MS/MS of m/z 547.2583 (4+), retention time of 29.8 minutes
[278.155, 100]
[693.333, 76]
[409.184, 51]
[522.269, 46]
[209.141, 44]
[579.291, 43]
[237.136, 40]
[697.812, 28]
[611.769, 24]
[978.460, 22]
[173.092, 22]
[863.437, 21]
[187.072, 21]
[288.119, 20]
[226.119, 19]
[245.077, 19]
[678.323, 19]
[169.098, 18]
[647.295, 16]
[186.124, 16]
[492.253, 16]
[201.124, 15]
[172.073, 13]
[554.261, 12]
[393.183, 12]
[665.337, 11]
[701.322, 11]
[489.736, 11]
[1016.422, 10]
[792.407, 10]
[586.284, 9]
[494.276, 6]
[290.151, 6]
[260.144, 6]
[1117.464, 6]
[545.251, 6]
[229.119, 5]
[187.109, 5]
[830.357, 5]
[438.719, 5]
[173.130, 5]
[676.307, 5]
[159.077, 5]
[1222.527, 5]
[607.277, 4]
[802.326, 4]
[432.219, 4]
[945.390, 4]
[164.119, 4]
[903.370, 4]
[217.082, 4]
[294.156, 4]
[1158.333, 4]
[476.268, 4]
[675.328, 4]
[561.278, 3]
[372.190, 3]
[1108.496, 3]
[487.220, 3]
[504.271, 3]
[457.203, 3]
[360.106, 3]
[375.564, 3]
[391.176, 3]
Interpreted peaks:
- 159.077: internal-AD-CO
- 172.073: internal-GN
- 173.092: internal-TA
- 173.130: internal-VT-CO
- 186.124: internal-GK
- 187.072: internal-AD
- 201.124: internal-VT
- 209.141: a2
- 217.082: internal-DE-CO
- 229.119: internal-DL
- 237.136: b2
- 245.077: internal-DE
- 260.144: y2-H2O
- 278.155: y2
- 288.119: internal-TAD
- 290.151: b6++
- 294.156: b3
- 360.106: internal-DEN[Deamidated]
- 372.190: internal-GNVT
- 391.176: b4-H2O
- 393.183: y3
- 409.184: b4
- 432.219: y8++
- 438.719: b9-NH3++
- 489.736: y9++
- 492.253: y4
- 494.276: a5
- 522.269: b5
- 545.251: y10-H2O++
- 554.261: y10++
- 561.278: b6-H2O
- 579.291: b6
- 607.277: y5
- 611.769: y11++
- 647.295: y12++
- 665.337: a7
- 675.328: b7-H2O
- 676.307: b7-NH3
- 678.323: y6
- 693.333: b7
- 697.812: y13++
- 792.407: b8
- 863.437: y8
- 978.460: y9
- 1222.527: y11
Proposed sequence: HVGDLGNVTADEN[Deamidated]GKADVDMK - 99%
PTMs: deamidation on N13
Calculated monoisotopic mass: 2184.9957 Da
Error: +3.8 ppm
Matched intensity: 87%
Bonds covered: 17 of 20
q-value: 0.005

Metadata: Enzyme: trypsin. For these measurements the instrument was Q Exactive HF.